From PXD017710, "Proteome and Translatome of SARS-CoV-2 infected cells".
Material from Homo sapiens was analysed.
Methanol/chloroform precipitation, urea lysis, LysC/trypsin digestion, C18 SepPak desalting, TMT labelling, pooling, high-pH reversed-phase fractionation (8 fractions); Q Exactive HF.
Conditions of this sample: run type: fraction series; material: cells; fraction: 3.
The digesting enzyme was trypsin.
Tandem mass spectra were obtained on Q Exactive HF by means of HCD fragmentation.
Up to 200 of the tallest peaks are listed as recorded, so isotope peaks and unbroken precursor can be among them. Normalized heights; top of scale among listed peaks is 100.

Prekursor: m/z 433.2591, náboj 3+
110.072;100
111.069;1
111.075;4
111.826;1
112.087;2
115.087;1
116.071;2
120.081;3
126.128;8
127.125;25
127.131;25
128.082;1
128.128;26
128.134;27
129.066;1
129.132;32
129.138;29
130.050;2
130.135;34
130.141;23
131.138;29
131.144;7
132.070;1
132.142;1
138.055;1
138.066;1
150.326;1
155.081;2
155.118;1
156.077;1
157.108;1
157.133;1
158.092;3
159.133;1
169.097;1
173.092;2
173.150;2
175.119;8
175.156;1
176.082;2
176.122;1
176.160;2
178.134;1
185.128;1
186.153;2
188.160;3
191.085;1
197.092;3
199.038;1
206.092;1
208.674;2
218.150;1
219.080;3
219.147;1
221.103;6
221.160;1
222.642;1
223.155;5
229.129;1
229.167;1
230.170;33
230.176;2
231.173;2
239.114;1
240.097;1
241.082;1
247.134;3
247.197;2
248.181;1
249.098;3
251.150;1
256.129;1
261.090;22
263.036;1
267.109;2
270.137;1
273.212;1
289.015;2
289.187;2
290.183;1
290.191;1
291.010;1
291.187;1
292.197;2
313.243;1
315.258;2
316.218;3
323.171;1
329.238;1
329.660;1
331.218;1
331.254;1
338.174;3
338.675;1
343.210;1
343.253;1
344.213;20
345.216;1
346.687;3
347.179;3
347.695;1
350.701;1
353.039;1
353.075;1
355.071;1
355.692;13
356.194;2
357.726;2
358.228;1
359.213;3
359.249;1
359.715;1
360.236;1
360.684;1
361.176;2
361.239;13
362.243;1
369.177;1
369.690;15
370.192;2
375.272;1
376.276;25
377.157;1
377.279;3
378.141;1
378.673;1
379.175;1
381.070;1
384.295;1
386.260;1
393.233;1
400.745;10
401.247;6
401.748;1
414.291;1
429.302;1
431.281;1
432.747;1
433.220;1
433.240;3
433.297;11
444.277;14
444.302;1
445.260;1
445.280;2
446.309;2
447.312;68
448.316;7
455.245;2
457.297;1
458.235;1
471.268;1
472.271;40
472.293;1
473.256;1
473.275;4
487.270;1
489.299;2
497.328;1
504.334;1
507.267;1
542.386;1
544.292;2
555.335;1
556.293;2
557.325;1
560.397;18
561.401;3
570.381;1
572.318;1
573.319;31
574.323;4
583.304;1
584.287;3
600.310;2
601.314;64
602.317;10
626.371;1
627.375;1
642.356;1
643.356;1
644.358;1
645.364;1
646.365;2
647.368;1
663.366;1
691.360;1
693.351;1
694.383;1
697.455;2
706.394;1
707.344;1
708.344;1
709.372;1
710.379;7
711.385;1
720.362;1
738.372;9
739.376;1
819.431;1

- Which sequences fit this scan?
  (tmt)-NQEHIAK(tmt), probability 99%

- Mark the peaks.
  y1: 376.276
y2: 447.312
y3: 560.397
y4: 697.455
b1: 344.213
b2: 472.271
b3: 601.314
b4: 738.372
b4++: 369.690
y1-NH3: 359.249
y2-H2O: 429.302
y3-H2O: 542.386
b2-NH3: 455.245
b3-H2O: 583.304
b3-NH3: 584.287
b4-H2O: 720.362
b4-H2O++: 360.684
b4-NH3++: 361.176
a1: 316.218
a2: 444.277
a3: 573.319
a4: 710.379
int. IA-CO: 157.133
int. IA: 185.128
int. HI-CO: 223.155
int. EH-CO: 239.114
int. EH-H2O: 249.098
int. HI: 251.150
int. EH: 267.109
H immonium: 110.072
tag ion: 230.170
reporter: 126.128
reporter: 127.125
reporter: 127.131
reporter: 128.128
reporter: 128.134
reporter: 129.132
reporter: 129.138
reporter: 130.135
reporter: 130.141
reporter: 131.138
reporter: 131.144
H immonium iso1: 111.075
reporter iso1: 132.142
tag ion iso1: 231.173
b1 iso1: 345.216
b4++ iso1: 370.192
y1 iso1: 377.279
a2 iso1: 445.280
y2 iso1: 448.316
b2 iso1: 473.275
y3 iso1: 561.401
a3 iso1: 574.323
b3 iso1: 602.317
a4 iso1: 711.385
b4 iso1: 739.376

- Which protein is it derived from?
  Inositol 1,4,5-trisphosphate-gated calcium channel ITPR3 (ITPR3, Q14573), residues 570 to 576.

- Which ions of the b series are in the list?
  b1, b2, b3 and b4.

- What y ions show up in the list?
  y1, y2, y3 and y4.